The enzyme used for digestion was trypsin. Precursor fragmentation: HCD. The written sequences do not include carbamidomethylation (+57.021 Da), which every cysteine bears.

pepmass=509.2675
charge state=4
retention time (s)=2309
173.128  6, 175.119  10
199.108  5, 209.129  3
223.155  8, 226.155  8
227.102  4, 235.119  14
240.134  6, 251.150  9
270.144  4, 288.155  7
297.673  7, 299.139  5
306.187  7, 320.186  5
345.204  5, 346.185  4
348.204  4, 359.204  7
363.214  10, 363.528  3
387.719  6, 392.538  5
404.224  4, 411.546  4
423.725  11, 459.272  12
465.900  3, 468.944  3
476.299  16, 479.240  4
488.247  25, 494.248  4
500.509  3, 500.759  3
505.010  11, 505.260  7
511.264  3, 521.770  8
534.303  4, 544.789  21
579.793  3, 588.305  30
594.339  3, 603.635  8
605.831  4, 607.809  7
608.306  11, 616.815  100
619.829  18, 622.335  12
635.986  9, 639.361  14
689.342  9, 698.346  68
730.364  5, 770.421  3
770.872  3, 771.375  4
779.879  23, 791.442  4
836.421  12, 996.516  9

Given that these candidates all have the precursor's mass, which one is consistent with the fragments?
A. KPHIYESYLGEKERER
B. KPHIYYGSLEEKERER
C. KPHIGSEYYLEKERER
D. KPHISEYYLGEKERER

B; KPHIYYGSLEEKERER.

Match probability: 99%
Assignments: 175.119 y1; 209.129 b2-NH3; 223.155 internal HI-CO; 226.155 b2; 235.119 internal PH; 251.150 internal HI; 320.186 b5++; 345.204 b3-H2O; 346.185 b3-NH3; 348.204 internal PHI; 359.204 y5++; 363.214 b3; 363.528 y8+++; 392.538 y9+++; 411.546 y10+++; 423.725 y6++; 459.272 b4-NH3; 465.900 y11+++; 476.299 b4; 479.240 y7-H2O++; 488.247 y7++; 505.010 precursor-NH3++++; 505.260 precursor-NH3++++ isotope; 511.264 internal PHIY; 521.770 b9-NH3++; 544.789 y8++; 579.793 y9-NH3++; 588.305 y9++; 603.635 y14+++; 607.809 y10-H2O++; 608.306 y10-NH3++; 616.815 y10++; 622.335 b5-NH3; 635.986 y15+++; 639.361 b5; 689.342 y11-H2O++; 698.346 y11++; 770.872 y12-H2O++; 771.375 y12-H2O++ isotope; 779.879 y12++; 836.421 y13++